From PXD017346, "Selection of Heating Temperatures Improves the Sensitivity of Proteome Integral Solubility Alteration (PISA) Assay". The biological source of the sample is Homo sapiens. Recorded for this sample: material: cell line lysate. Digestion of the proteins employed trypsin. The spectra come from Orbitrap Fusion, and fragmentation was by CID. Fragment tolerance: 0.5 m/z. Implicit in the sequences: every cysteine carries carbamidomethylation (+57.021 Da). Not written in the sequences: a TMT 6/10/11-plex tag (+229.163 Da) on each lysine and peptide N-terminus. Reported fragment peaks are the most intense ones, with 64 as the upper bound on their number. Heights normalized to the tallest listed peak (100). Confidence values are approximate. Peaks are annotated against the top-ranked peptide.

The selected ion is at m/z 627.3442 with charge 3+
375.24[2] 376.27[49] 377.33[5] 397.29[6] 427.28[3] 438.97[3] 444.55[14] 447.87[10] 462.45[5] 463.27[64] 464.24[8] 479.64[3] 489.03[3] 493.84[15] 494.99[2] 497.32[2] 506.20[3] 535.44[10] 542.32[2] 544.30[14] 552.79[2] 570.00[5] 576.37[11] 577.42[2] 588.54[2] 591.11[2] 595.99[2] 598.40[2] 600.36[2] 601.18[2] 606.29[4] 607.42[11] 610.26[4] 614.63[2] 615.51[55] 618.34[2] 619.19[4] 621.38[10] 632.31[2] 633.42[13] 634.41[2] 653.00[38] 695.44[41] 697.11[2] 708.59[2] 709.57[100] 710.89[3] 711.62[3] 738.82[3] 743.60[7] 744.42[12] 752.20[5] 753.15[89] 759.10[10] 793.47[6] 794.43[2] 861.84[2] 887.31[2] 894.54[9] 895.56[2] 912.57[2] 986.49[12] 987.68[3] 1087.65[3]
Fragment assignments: 376.27 y1; 463.27 y2; 576.37 y3; 633.42 y4; 793.47 y5; 397.29 y5 2+; 894.54 y6; 447.87 y6 2+; 618.34 y9 2+; 444.55 b5 2+; 986.49 b6; 493.84 b6 2+; 1087.65 b7; 544.30 b7 2+; 653.00 b9 2+; 709.57 b10 2+; 753.15 b11 2+; 535.44 b7-H2O 2+; 615.51 b8-H2O 2+; 621.38 prec-H2O 3+; 377.33 y1 M+1; 464.24 y2 M+1; 577.42 y3 M+1; 634.41 y4 M+1; 794.43 y5 M+1; 895.56 y6 M+1; 987.68 b6 M+1
Putative peptide: HFMELVTCGLSK - very high, 99%
Mods: only the fixed ones
Chemical formula: C78[13C]8H140N18[15N]2O22S2
Organism: Homo sapiens
Observed mass: 1879.011 Da
Order taken from the database: H1-M3, E4-L5